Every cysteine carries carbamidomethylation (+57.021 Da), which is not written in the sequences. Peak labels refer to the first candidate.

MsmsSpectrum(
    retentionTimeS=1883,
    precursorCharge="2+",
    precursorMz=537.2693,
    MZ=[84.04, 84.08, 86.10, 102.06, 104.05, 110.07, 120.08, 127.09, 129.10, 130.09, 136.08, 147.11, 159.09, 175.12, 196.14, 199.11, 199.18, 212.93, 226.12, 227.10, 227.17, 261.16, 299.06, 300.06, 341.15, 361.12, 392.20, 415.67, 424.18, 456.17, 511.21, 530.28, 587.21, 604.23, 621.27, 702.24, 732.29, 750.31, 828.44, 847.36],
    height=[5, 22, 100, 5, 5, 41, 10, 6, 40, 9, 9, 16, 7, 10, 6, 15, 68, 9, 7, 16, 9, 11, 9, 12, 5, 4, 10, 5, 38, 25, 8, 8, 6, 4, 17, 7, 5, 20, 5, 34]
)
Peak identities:
E-18 immonium	84.04
K-17 immonium	84.08
L/I immonium	86.10
E immonium	102.06
M immonium	104.05
y1-18	129.10
y1-17	130.09
y1	147.11
internal-PE-28	199.11
a2	199.18
internal-PE	227.10
b2	227.17
y2	261.16
internal-PEN	341.15
internal-NDM	361.12
y3	392.20
y7-17^2	415.67
y7^2	424.18
internal-PEND	456.17
internal-PENDM	587.21
y5	621.27
y6-18	732.29
y6	750.31
y7	847.36
Sequence: LIPENDMNK
Confidence in the match: secure
Modifications: none | Molecular formula: C45H76N12O16S | Calculated mass: 1072.5223 Da | Intensity explained: 76% | Backbone bonds with an ion: 6 of 8 | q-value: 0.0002 | Protein: Integrin alpha third immunoglobulin-like domain-containing protein (DPMN_191444, A0A9D3Y2B4) | Location: 106-114 | Residues the ladder does not order: N5-D6

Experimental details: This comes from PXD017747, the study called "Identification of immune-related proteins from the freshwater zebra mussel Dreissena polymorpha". The sample originates from Dreissena polymorpha. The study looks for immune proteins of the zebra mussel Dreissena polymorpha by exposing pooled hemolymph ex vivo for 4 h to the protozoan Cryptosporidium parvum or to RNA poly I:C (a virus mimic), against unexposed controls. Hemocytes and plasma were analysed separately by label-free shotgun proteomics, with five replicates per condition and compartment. Digested with trypsin. The mass spectrometer was Q Exactive HF.